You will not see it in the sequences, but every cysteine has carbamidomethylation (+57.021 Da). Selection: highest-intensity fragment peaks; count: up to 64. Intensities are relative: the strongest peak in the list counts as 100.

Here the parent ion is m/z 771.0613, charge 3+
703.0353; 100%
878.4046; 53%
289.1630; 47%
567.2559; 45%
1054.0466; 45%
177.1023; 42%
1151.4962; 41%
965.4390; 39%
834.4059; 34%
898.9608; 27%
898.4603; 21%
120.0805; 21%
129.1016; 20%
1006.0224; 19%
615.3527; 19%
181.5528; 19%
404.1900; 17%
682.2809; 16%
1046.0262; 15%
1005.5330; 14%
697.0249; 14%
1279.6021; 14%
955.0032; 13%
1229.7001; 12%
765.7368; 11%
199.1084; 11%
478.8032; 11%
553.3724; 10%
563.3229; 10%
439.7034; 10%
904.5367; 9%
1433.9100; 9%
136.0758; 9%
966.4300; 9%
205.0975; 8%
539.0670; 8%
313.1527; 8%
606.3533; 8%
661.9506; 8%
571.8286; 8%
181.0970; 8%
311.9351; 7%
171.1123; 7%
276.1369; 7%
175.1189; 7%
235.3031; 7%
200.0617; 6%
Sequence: GFPTIKIFQKGESPVDYDGGR (0.99)
Modifications: none
Chemical formula: C105H159N27O32
Explained intensity: 75%
Bond coverage: 15 of 20
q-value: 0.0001
From protein: Protein disulfide-isomerase A6 (PDIA6, Q15084)
Protein positions: 236-256
Precursor neutral mass: 2310.162 Da
Order taken from the database: G1-F2, I7-F8, G11-E12, P14-V15
Peak annotations:
120.08 → imm(F)
136.08 → imm(Y)
171.11 → int PT-CO
175.12 → y1
177.10 → a2
181.10 → int PT-H2O
199.11 → int PT
205.10 → b2
276.14 → int FQ
289.16 → y3
404.19 → y4
439.70 → y8^2
553.37 → int PTIKI
567.26 → y5
682.28 → y6
703.04 → y19^3
834.41 → y15^2
878.40 → y8
898.46 → y16^2
898.96 → y16^2 iso1
904.54 → b8
955.00 → y17^2
965.44 → y9
1005.53 → y18^2
1054.05 → y19^2
1151.50 → y11
1279.60 → y12

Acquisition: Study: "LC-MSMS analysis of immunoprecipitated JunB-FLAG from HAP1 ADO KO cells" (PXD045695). Sample from Homo sapiens. Sample details: strain: HAP1; material: cells; genotype: ADO knockout, transfected with JUNB-FLAG plasmid; health: chronic myelogenous leukemia derived cell line; treatment: non-targeting control siRNA; dose: 25 nM siRNA; medium: IMDM; extract: JUNB-FLAG immunoprecipitation (Flag-Trap), Arg-C digest. Tandem mass spectra were obtained on Orbitrap Eclipse by means of HCD fragmentation.